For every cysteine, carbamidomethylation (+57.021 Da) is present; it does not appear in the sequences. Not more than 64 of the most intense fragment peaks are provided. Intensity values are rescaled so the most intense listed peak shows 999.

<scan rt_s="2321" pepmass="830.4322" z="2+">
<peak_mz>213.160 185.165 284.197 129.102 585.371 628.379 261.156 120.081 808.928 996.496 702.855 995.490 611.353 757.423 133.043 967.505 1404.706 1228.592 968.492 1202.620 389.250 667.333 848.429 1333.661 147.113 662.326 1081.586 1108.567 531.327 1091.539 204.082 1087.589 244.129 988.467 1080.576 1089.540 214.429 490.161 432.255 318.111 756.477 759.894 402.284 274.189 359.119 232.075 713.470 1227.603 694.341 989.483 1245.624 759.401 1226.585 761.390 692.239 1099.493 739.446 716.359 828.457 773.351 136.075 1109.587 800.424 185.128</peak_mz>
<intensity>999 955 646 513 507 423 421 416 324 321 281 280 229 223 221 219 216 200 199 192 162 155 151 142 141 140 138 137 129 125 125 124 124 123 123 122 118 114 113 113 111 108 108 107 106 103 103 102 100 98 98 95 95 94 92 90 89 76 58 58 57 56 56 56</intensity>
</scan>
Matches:
1. VLAMDENMKPVK(carb)NK	uncertain
2. (carb)-VLAMDENMKPVKNK	outside chance
3. VLAMDENMK(carb)PVKNK	outside chance
Protein: NTR domain-containing protein (DPMN_172131, A0A9D4E2J1) | Protein's organism: Dreissena polymorpha
Fragment ions (top candidate): 129.10: y1-18 | 147.11: y1 | 185.17: a2 | 213.16: b2 | 244.13: y2-17 | 261.16: y2 | 284.20: b3 | 318.11: int(AMD) | 359.12: int(DEN) | 432.26: y3 | 490.16: int(MDEN) | 531.33: y4 | 611.35: y5-17 | 628.38: y5 | 739.45: y6-17 | 756.48: y6 | 773.35: b7 | 1227.60: y10-18 | 1228.59: b11 | 1245.62: y10

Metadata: The sample material stems from Dreissena polymorpha. Enzymatic digestion was performed using trypsin. Recorded on Q Exactive HF.